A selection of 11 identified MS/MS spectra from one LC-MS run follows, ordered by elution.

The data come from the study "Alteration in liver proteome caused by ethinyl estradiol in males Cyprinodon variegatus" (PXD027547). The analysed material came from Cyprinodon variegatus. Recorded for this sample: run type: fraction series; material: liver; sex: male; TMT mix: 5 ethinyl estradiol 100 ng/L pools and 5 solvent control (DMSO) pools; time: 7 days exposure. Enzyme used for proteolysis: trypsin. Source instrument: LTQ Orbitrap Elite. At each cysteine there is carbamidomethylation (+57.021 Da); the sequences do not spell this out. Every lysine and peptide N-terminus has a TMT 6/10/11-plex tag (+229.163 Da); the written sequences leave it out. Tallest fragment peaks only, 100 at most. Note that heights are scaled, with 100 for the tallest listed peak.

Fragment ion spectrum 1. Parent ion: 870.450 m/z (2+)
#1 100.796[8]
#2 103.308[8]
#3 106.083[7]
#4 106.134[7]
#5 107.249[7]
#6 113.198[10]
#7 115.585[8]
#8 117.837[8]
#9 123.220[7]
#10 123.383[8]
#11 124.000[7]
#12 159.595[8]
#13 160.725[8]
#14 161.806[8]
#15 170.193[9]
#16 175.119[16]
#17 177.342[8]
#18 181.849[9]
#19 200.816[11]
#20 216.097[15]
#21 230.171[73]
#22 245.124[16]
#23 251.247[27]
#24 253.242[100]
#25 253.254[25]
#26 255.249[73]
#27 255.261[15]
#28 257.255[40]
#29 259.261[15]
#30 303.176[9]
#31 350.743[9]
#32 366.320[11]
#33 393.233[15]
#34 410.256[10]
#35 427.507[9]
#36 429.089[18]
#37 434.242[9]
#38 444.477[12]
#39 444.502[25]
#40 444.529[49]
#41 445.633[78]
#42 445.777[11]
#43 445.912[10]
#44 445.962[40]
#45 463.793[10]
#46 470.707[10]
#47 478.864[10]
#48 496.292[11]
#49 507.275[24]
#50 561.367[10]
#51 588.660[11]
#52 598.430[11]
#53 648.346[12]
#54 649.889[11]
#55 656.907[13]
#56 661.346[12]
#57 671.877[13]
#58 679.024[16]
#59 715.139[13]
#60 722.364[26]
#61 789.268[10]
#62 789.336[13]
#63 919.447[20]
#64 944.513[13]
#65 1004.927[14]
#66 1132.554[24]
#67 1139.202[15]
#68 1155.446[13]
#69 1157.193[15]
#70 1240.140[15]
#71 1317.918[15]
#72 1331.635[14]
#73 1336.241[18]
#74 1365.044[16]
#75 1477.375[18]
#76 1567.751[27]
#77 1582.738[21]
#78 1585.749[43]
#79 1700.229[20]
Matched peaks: y(1) 175.119; whole tag 230.171; y(2)-NH3 245.124; b(1) 393.233; b(2) 507.275; b(4) 722.364
Leading candidate: YNTNVGSQGSQLSR
Certainty: very likely
Lower-ranked matches: none close
Modified residues: only the fixed ones | Elemental formula: C69[13C]4H119N22[15N]O26 | Calculated monoisotopic mass: 1738.8801 Da | Backbone bonds with an ion: 4 of 13 | Measured neutral mass: 1738.885 Da

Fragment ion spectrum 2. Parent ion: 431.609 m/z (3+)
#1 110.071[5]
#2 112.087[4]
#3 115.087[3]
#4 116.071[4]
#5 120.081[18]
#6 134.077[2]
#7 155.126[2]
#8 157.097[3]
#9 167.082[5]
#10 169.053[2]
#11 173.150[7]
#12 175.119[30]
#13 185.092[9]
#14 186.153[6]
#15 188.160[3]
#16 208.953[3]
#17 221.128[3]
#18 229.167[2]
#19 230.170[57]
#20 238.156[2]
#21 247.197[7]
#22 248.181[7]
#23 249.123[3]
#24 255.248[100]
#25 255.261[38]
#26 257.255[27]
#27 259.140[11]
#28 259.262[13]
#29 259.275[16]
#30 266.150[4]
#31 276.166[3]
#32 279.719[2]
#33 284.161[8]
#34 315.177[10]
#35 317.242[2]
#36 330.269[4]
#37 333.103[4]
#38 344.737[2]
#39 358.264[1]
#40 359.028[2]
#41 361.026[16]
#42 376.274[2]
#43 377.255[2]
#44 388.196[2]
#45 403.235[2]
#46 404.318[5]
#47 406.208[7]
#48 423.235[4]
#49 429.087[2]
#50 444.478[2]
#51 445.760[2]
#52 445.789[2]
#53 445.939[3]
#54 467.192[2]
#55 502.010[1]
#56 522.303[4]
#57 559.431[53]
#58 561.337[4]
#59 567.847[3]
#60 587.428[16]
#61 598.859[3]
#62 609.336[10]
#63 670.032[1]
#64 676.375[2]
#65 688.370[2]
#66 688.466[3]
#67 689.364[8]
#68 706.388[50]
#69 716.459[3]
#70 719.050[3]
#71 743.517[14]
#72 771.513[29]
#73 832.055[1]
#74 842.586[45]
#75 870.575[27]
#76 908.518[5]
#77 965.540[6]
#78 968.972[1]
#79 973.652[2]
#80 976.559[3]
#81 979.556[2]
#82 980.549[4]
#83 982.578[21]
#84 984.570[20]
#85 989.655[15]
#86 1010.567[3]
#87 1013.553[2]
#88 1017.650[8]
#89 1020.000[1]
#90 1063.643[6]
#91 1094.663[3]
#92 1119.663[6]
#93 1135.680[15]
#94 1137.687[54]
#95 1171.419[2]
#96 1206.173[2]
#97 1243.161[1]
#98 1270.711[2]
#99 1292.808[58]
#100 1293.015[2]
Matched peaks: Imm-R-NH3 112.087; Imm-F 120.081; y(1) 175.119; whole tag 230.170; y(2)-NH3 259.140; internal-PSV-H2O 266.150; y(2) 276.166; internal-PSV 284.161; b(3)-H2O 2+ 377.255; y(3)-NH3 406.208; y(3) 423.235; y(4) 522.303; a(1) 559.431; b(1) 587.428; y(5) 609.336; y(6)-NH3 689.364; y(6) 706.388; a(3) 743.517; b(3) 771.513; a(4) 842.586; b(4) 870.575; a(5) 989.655; b(5) 1017.650; precursor 1292.808
Leading candidate: KPSVFTR
Certainty: near certain
Lower-ranked matches: none close
Modified residues: only the fixed ones | Elemental formula: C54[13C]8H103N13[15N]2O14 | Calculated monoisotopic mass: 1291.8018 Da | Backbone bonds with an ion: 6 of 6 | Measured neutral mass: 1291.805 Da

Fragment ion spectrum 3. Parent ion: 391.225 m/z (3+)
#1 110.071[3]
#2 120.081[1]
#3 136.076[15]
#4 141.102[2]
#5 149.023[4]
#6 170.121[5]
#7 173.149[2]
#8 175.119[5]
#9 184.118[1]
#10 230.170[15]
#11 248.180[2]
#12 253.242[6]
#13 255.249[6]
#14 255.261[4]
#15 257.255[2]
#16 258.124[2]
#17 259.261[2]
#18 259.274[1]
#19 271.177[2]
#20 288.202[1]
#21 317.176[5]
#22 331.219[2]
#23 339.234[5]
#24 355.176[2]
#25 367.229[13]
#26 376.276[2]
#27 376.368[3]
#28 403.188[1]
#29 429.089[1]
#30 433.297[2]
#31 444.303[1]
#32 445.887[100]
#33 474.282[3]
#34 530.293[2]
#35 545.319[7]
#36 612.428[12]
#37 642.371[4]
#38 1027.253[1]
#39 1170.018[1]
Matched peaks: Imm-H 110.071; Imm-Y 136.076; y(1) 175.119; b(1) 2+ 184.118; whole tag 230.170; y(2)-NH3 271.177; y(2) 288.202; a(1) 339.234; internal-PAW 355.176; b(1) 367.229; y(3) 474.282; b(2) 530.293; y(4) 545.319; y(5) 642.371
Leading candidate: HYPAWLR
Certainty: near certain
Lower-ranked matches: none close
Modified residues: only the fixed ones | Elemental formula: C54[13C]4H83N14[15N]O11 | Calculated monoisotopic mass: 1170.6501 Da | Backbone bonds with an ion: 6 of 6 | Protein: Zgc:64106 (A0A3Q2EBU8) | Protein positions: 244-250 | Measured neutral mass: 1170.653 Da

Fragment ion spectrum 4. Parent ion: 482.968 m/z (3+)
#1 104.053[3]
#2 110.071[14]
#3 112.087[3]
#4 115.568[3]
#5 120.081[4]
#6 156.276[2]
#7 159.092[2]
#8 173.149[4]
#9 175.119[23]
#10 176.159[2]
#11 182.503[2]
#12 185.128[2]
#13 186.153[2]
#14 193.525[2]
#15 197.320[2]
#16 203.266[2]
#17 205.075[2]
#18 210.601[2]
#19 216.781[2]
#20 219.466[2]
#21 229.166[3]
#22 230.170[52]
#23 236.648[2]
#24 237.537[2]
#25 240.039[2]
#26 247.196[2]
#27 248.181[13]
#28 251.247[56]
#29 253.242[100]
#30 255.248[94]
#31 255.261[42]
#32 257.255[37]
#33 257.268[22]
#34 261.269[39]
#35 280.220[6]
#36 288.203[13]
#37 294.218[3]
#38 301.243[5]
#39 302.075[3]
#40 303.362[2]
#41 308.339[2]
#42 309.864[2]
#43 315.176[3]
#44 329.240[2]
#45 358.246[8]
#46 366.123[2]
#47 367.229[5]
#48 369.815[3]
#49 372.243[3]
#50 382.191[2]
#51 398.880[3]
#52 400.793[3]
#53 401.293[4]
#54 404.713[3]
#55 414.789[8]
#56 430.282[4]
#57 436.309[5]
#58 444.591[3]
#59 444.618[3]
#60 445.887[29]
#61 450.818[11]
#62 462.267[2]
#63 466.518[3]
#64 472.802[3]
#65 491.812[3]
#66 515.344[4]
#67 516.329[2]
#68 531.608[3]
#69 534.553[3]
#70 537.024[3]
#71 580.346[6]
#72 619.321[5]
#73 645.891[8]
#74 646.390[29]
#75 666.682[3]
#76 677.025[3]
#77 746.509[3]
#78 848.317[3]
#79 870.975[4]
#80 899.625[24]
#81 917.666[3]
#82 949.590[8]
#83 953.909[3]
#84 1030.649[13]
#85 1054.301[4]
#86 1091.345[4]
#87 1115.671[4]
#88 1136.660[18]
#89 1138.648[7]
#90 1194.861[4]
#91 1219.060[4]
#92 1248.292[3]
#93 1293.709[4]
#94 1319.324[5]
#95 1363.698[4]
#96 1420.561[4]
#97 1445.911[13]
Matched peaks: Imm-M 104.053; Imm-R-NH3 112.087; y(1) 175.119; whole tag 230.170; y(2) 288.203; b(1) 2+ 294.218; b(2) 2+ 358.246; b(3) 2+ 414.789; b(6) 2+ 580.346; y(5) 619.321; b(5) 1030.649
Leading candidate: KQLAMEIR
Certainty: very likely
Lower-ranked matches: none close
Modified residues: only the fixed ones | Elemental formula: C58[13C]8H117N15[15N]2O16S | Calculated monoisotopic mass: 1445.8794 Da | Backbone bonds with an ion: 6 of 7 | Protein: CD209 antigen-like protein A (A0A3Q2G6W0) | Protein positions: 109-116 | Measured neutral mass: 1445.882 Da

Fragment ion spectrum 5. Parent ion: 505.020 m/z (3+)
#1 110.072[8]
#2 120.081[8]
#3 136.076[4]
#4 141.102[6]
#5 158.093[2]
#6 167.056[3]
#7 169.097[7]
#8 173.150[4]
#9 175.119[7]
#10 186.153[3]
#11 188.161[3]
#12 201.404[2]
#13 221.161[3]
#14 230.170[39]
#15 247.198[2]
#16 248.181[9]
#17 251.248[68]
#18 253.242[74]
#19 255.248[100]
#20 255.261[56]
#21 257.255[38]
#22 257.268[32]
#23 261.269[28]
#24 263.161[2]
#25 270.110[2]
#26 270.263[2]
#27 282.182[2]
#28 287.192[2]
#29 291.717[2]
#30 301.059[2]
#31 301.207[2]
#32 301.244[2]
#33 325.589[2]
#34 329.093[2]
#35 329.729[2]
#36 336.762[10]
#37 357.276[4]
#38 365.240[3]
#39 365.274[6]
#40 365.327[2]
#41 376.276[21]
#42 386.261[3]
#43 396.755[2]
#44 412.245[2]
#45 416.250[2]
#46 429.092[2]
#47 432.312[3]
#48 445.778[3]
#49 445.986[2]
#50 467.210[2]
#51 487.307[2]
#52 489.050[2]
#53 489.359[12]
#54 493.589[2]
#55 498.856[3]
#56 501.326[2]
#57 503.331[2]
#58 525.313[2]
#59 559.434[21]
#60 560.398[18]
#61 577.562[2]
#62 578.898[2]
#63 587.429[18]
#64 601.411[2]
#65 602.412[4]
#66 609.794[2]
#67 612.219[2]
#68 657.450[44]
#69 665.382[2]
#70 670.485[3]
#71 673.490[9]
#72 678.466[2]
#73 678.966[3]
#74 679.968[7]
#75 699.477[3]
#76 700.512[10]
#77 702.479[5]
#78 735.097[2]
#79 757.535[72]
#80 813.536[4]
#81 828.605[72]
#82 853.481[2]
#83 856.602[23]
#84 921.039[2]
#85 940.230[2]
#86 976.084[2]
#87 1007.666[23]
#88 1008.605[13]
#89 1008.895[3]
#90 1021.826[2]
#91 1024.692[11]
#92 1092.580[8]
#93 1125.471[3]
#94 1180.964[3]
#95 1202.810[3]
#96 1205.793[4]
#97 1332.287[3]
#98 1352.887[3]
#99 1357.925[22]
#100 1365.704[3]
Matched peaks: whole tag 230.170; internal-PAL 282.182; y(1) 376.276; y(2) 489.359; a(1) 559.434; y(3) 560.398; b(1) 587.429; y(4) 657.450; b(2) 700.512; b(3) 757.535; y(6) 813.536; a(4) 828.605; b(4) 856.602; b(6)-NH3 1007.666; b(6) 1024.692
Leading candidate: KLGVPALK
Certainty: near certain
Lower-ranked matches: none close
Modified residues: only the fixed ones | Elemental formula: C63[13C]12H132N13[15N]3O15 | Calculated monoisotopic mass: 1512.0372 Da | Backbone bonds with an ion: 7 of 7 | Protein: 4-hydroxy-2-oxoglutarate aldolase, mitochondrial (A0A3Q2CAN0) | Protein positions: 276-283 | Measured neutral mass: 1512.038 Da

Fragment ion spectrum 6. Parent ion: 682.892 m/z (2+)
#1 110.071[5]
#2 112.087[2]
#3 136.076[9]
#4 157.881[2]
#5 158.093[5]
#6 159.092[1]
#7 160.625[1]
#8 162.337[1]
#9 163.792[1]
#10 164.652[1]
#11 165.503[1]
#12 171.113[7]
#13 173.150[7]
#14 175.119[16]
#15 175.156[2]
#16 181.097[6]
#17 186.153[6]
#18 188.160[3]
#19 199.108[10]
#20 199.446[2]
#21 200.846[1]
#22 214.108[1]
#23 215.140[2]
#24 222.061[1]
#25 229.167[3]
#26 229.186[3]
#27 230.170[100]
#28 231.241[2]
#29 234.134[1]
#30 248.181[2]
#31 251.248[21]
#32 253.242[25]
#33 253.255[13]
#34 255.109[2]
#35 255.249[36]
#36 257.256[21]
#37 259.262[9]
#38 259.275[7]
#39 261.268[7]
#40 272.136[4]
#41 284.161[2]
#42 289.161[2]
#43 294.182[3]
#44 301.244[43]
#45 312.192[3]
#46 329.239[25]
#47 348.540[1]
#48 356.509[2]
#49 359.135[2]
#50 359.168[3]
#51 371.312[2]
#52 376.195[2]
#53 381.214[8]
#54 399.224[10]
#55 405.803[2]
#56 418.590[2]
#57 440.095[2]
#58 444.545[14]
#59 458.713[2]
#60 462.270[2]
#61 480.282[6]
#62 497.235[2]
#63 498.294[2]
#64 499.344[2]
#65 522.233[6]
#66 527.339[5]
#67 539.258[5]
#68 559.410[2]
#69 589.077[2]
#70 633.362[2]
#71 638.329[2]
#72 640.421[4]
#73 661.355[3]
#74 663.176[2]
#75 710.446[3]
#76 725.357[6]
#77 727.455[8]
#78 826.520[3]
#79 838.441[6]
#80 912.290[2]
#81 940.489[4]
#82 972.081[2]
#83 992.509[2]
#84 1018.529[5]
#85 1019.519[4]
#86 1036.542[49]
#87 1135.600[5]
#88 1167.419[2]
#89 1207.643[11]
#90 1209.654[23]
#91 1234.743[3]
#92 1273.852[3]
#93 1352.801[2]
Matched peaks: Imm-R-NH3 112.087; Imm-Y 136.076; y(1)-NH3 158.093; y(1) 175.119; whole tag 230.170; y(2)-NH3 272.136; y(2) 289.161; internal-PTI-H2O 294.182; a(1) 301.244; internal-PTI 312.192; b(1) 329.239; y(3)-NH3 359.168; y(3) 376.195; internal-PTIS 399.224; internal-PTISV 498.294; a(3) 499.344; y(4)-NH3 522.233; b(3) 527.339; y(4) 539.258; y(5) 638.329; b(4) 640.421; internal-PTISVY 661.355; y(6) 725.357; b(5) 727.455; b(6) 826.520; y(7) 838.441; y(9)-H2O 1018.529; y(9)-NH3 1019.519; y(9) 1036.542
Leading candidate: VPTISVYSNR
Certainty: near certain
Lower-ranked matches: none close
Modified residues: only the fixed ones | Elemental formula: C58[13C]4H102N15[15N]O18 | Calculated monoisotopic mass: 1363.7663 Da | Backbone bonds with an ion: 8 of 9 | Measured neutral mass: 1363.769 Da

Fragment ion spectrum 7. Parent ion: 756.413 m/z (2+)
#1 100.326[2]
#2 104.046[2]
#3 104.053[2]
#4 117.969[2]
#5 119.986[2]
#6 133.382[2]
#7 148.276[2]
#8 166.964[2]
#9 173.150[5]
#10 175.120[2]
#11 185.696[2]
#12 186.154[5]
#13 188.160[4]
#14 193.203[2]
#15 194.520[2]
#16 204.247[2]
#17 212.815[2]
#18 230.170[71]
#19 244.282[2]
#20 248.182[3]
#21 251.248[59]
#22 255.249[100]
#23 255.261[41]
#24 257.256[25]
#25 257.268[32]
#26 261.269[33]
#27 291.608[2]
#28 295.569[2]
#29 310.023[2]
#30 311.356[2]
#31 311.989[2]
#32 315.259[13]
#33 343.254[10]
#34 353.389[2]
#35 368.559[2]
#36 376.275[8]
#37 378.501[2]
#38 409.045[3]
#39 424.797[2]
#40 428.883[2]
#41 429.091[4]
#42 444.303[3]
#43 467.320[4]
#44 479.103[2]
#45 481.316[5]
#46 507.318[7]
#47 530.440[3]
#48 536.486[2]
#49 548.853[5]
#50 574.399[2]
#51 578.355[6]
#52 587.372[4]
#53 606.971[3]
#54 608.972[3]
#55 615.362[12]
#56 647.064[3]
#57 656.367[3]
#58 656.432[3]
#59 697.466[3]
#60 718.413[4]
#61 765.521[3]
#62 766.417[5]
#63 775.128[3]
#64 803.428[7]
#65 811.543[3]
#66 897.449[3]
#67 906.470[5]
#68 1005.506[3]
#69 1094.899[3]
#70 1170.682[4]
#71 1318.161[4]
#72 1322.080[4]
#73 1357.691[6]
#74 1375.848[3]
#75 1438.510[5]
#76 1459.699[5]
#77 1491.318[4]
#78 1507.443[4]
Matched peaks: Imm-M 104.053; whole tag 230.170; a(1) 315.259; b(1) 343.254; y(1) 376.275; b(2) 444.303; y(2) 507.318; y(3) 578.355; a(4) 587.372; b(4) 615.362; y(5) 766.417; b(6) 803.428; y(6) 897.449; b(8) 1005.506
Leading candidate: ITGNMGMAMK
Certainty: very likely
Lower-ranked matches: none close
Modified residues: only the fixed ones | Elemental formula: C58[13C]8H116N14[15N]2O17S3 | Calculated monoisotopic mass: 1510.8076 Da | Backbone bonds with an ion: 8 of 9 | Protein: Sterol carrier protein 2 (A0A3Q2CYW3) | Protein positions: 516-525 | Measured neutral mass: 1510.811 Da

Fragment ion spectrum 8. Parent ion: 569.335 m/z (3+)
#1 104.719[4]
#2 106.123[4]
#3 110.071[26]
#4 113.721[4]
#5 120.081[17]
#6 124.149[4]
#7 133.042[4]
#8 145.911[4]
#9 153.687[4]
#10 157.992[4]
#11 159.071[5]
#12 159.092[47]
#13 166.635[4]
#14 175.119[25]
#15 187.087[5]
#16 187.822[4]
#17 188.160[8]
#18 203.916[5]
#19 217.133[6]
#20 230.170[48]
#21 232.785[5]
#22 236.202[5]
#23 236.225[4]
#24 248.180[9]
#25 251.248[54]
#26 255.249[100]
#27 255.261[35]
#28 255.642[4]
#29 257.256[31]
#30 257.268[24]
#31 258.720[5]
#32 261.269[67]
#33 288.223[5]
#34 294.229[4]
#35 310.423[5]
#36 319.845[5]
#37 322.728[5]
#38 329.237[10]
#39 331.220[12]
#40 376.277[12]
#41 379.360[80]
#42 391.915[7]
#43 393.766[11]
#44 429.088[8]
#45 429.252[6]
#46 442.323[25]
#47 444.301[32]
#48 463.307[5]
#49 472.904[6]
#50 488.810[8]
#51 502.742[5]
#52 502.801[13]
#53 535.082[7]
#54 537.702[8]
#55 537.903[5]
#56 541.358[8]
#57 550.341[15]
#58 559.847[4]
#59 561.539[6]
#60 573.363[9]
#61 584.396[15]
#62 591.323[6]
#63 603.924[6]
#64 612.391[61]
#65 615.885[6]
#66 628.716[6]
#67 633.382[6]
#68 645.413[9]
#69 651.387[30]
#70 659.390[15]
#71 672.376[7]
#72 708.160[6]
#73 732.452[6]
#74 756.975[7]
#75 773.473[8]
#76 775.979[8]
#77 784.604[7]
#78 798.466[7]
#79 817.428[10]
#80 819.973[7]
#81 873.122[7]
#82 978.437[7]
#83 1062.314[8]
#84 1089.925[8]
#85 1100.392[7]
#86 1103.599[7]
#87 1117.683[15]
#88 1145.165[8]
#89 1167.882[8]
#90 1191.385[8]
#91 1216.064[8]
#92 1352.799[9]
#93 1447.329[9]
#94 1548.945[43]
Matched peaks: Imm-W 159.092; whole tag 230.170; b(1) 331.220; y(1) 376.277; b(2) 444.301; y(2) 463.307; b(3) 541.358; y(3) 550.341; a(4) 584.396; b(4) 612.391; y(4)-H2O 633.382; y(4) 651.387; y(5)-H2O 732.452; b(5) 798.466
Leading candidate: TIPAWASVTSSK
Certainty: near certain
Lower-ranked matches: none close
Modified residues: only the fixed ones | Elemental formula: C72[13C]8H130N16[15N]2O22 | Calculated monoisotopic mass: 1704.9816 Da | Backbone bonds with an ion: 9 of 11 | Measured neutral mass: 1704.983 Da

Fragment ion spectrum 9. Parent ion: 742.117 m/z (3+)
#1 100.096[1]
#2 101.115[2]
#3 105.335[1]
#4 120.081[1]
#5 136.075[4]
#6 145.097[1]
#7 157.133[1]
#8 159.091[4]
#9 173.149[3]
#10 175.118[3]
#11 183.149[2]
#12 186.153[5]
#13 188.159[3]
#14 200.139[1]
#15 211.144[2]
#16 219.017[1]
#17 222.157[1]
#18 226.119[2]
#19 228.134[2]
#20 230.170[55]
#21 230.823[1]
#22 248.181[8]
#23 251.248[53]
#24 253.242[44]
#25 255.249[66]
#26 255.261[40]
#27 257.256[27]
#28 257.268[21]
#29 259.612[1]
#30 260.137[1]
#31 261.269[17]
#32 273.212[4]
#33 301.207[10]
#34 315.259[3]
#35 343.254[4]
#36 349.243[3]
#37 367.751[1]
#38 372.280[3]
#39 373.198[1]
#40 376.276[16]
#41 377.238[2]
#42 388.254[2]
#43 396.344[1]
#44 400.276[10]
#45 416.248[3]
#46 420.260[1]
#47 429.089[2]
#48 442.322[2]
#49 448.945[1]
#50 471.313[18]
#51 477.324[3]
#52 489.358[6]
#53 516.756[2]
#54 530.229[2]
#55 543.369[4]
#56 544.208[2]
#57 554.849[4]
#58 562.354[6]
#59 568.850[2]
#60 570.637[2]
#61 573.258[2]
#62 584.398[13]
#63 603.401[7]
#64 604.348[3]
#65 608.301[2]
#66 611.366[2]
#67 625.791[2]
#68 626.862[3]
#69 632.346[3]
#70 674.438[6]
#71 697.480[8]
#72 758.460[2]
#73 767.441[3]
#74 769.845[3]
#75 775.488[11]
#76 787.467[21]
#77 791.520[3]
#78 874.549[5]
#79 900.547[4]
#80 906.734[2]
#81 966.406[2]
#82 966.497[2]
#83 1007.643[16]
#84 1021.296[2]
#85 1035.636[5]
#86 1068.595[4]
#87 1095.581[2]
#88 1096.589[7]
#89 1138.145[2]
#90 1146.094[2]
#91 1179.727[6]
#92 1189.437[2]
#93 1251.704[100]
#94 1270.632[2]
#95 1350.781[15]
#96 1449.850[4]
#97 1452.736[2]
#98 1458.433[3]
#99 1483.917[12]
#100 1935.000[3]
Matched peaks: Imm-F 120.081; whole tag 230.170; a(1) 349.243; b(2) 2+ 367.751; y(1) 376.276; b(1) 377.238; y(2) 489.358; b(6) 2+ 568.850; y(3) 603.401; y(4) 674.438; y(5)-NH3 758.460; b(10)-NH3 2+ 767.441; y(5) 775.488; b(3) 791.520; y(6) 874.549; a(5) 1007.643; b(5) 1035.636; b(7) 1251.704; b(8) 1350.781; b(9) 1449.850
Leading candidate: FKGPFTDVVTANLK
Certainty: near certain
Lower-ranked matches: none close
Modified residues: only the fixed ones | Elemental formula: C96[13C]12H173N20[15N]3O26 | Calculated monoisotopic mass: 2223.3236 Da | Backbone bonds with an ion: 12 of 13 | Protein: Vesicle-associated membrane protein-associated protein A (A0A3Q2FG38) | Protein positions: 18-31 | Measured neutral mass: 2223.329 Da

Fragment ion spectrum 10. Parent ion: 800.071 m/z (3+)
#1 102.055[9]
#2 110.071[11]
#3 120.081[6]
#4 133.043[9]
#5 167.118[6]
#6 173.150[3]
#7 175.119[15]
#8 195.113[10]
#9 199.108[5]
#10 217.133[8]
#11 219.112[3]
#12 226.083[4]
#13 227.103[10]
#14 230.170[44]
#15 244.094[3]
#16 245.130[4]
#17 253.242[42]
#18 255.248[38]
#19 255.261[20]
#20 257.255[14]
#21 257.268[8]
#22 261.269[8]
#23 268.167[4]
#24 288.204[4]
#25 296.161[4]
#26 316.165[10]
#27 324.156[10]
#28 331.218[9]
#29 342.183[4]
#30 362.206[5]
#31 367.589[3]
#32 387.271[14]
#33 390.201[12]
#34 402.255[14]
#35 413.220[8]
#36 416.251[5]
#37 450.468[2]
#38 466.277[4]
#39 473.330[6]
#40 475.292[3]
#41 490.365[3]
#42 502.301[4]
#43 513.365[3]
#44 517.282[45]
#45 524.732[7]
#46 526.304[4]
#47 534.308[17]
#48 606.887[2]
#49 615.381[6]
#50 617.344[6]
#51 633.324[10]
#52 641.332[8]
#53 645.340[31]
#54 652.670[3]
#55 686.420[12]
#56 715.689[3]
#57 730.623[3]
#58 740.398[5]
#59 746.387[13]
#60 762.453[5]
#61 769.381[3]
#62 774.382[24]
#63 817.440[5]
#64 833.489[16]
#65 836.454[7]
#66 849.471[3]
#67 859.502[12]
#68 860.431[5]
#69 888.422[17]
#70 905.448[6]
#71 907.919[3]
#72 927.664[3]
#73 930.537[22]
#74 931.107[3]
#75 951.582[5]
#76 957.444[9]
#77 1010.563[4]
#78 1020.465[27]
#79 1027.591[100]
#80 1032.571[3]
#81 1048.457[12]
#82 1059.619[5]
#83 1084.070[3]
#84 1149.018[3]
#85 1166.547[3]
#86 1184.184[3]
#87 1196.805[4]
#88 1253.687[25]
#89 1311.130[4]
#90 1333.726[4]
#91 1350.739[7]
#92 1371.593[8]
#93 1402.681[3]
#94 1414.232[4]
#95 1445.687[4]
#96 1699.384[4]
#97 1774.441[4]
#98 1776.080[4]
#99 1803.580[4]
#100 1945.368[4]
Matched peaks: Imm-E 102.055; Imm-F 120.081; Imm-C(cam) 133.043; internal-PP-CO 167.118; y(1) 175.119; internal-PP 195.113; internal-PE-CO 199.108; internal-PF-CO 217.133; internal-FA 219.112; internal-PE 227.103; whole tag 230.170; internal-DQ 244.094; internal-PF 245.130; y(2) 288.204; internal-PFA 316.165; internal-PPE 324.156; b(1) 331.218; internal-PPF 342.183; y(3) 387.271; b(2) 402.255; internal-PPFA 413.220; y(4) 502.301; b(3) 517.282; internal-PPFAI 526.304; y(5) 615.381; a(4) 617.344; internal-PPFAID 641.332; b(4) 645.340; y(6) 686.420; a(5) 746.387; b(5) 774.382; y(7) 833.489; a(6) 860.431; b(6) 888.422; y(8) 930.537; y(9)-NH3 1010.563; a(7) 1020.465; y(9) 1027.591; b(7) 1048.457; y(11) 1253.687; y(12)-NH3 1333.726; y(12) 1350.739; b(10) 1371.593
Leading candidate: TADQENCPPEPPFAIDVIR
Certainty: near certain
Lower-ranked matches: none close
Modified residues: only the fixed ones | Elemental formula: C102[13C]4H165N26[15N]O34S | Calculated monoisotopic mass: 2397.1838 Da | Backbone bonds with an ion: 17 of 18 | Protein: Solute carrier family 51 member A (A0A3Q2DUE3) | Protein positions: 8-26 | Measured neutral mass: 2397.191 Da

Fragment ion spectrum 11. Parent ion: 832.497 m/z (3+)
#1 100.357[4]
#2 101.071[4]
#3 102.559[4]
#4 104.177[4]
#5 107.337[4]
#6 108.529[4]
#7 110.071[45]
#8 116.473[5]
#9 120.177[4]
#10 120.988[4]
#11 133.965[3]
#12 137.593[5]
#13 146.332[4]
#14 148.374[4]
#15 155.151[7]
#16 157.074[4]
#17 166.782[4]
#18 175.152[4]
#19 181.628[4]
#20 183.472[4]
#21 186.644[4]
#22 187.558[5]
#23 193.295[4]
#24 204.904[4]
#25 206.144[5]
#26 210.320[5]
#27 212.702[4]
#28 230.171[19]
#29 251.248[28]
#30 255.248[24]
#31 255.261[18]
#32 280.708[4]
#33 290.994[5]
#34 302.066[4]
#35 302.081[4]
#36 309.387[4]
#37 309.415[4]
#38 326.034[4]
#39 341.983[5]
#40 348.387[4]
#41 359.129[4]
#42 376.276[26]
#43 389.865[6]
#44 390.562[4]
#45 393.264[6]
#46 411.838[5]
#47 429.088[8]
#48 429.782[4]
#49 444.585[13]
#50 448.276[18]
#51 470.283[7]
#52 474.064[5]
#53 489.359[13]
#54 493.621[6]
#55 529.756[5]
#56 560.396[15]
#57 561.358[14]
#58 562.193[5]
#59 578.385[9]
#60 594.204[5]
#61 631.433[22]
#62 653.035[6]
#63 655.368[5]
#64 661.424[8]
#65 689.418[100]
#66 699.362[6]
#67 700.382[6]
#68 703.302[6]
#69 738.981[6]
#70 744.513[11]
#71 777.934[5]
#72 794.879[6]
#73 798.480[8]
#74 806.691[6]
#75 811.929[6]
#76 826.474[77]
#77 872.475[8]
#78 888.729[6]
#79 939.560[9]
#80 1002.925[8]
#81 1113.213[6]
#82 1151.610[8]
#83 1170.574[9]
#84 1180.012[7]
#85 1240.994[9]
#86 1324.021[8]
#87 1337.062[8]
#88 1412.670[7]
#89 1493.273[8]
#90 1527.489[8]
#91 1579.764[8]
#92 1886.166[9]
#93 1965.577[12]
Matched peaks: Imm-Q 101.071; Imm-H 110.071; whole tag 230.171; y(1) 376.276; b(2) 448.276; b(6) 2+ 470.283; y(2) 489.359; y(3) 560.396; b(3) 561.358; y(4) 631.433; a(4) 661.424; b(4) 689.418; y(5) 744.513; a(5) 798.480; b(5) 826.474; b(6) 939.560
Leading candidate: AFLQHILSQQQDLLAAIK
Certainty: near certain
Lower-ranked matches: none close
Modified residues: only the fixed ones | Elemental formula: C109[13C]8H193N27[15N]2O30 | Calculated monoisotopic mass: 2494.4677 Da | Backbone bonds with an ion: 10 of 17 | Measured neutral mass: 2494.469 Da